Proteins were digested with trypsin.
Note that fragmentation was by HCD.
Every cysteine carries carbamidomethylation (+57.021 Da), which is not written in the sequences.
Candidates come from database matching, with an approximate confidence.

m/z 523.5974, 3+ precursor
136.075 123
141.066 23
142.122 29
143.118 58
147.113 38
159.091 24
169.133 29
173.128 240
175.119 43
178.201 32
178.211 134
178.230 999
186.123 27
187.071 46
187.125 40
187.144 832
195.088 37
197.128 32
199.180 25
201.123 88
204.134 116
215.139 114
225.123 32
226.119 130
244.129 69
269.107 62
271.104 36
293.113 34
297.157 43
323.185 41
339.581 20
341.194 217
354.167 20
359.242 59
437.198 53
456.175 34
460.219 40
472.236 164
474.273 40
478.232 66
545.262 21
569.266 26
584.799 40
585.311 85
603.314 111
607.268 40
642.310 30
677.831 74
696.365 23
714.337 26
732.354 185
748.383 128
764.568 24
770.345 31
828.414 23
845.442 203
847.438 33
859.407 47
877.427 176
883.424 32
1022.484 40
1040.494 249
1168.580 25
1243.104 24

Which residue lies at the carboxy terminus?
The residue is lysine (K).

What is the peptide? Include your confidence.
TLADKYEYIMHGK (99%)

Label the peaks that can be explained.
136.075 [Y immonium], 147.113 [y1], 186.123 [y2-H2O], 187.071 [int. AD], 187.144 [a2], 195.088 [int. HG], 197.128 [b2-H2O], 204.134 [y2], 215.139 [b2], 244.129 [int. DK], 269.107 [int. MH], 293.113 [int. YE], 323.185 [y3-H2O], 341.194 [y3], 456.175 [int. YEY], 472.236 [y4], 478.232 [int. ADKY], 569.266 [int. YEYI], 584.799 [y9^2], 585.311 [y5], 642.310 [y10^2], 677.831 [y11^2], 748.383 [y6], 859.407 [y7-H2O], 877.427 [y7], 1022.484 [y8-H2O], 1040.494 [y8], 1168.580 [y9]
Further peaks fit a co-eluting peptide: SLLEEDAIR/2 at m/z 523.28, with 175.119 [y1], 201.123 [b2], 359.242 [y3], 603.314 [y5], 732.354 [y6], 845.442 [y7]